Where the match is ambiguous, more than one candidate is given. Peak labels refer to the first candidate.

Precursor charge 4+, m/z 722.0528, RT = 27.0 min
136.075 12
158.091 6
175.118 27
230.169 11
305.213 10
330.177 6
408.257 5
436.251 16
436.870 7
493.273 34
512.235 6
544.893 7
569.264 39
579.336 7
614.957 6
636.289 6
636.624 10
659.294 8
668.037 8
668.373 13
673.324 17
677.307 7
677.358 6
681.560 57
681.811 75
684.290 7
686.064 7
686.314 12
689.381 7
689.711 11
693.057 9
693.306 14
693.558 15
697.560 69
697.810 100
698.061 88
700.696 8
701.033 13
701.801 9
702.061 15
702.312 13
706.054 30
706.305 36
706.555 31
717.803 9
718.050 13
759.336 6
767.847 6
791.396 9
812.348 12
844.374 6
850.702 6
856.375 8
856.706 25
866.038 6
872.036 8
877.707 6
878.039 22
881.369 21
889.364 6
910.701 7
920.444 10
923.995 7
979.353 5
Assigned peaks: [(175.118, "y_1 +R"), (569.264, "y_5"), (684.290, "y_6 +D"), (812.348, "y_7 +Q"), (979.353, "y_8 +S(+79.97)"), (544.893, "y_13^3+"), (436.251, "b_1 +(+304.21)-M"), (493.273, "b_2 +G"), (677.358, "b_4 +PS"), (791.396, "b_6 +GG"), (920.444, "b_7 +E"), (636.289, "b_15^3+"), (158.091, "y_1-NH3"), (767.847, "y_13-H3PO4^2+"), (408.257, "a_1"), (697.560, "p-H3PO4^4+"), (706.054, "p-CH4SO^4+"), (717.803, "p-NH3^4+"), (136.075, "immonium Y"), (305.213, "whole tag"), (636.624, "b_15^3+ isotope"), (697.810, "p-H3PO4^4+ isotope"), (698.061, "p-H3PO4^4+ 2nd isotope"), (706.305, "p-CH4SO^4+ isotope"), (706.555, "p-CH4SO^4+ 2nd isotope"), (718.050, "p-NH3^4+ isotope")]
First choice: (+304.21)-MGPSGGEGM(+15.99)EPERRDS(+79.97)QDGSSYR (prob. 0.99)
Chemical formula: C105[13C]7H179N34[15N]2O47PS2
Theoretical neutral mass: 2884.2078 Da
Error: -8.9 ppm
Bond coverage: 11 of 22
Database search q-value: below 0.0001
Protein match: LIM and SH3 domain protein 1 (LASP1, Q14847)
Residues: 131-153
Protein's organism: Homo sapiens
Precursor neutral mass: 2884.182 Da
Order taken from the database: P3-S4, G8-E10, P11-D15, G19-Y22

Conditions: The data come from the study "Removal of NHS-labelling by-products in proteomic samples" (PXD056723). Species in the dataset: Homo sapiens and Bos taurus. The sample: strain: Expi293; material: cell line tryptic peptides; treatment: pooled quench conditions; extract: phosphopeptide enriched (Zr IMAC); pooled channels: Tris, hydroxylamine, methylamine quench. Digest: trypsin. Instrument used: Orbitrap Ascend. Fragmentation used: HCD.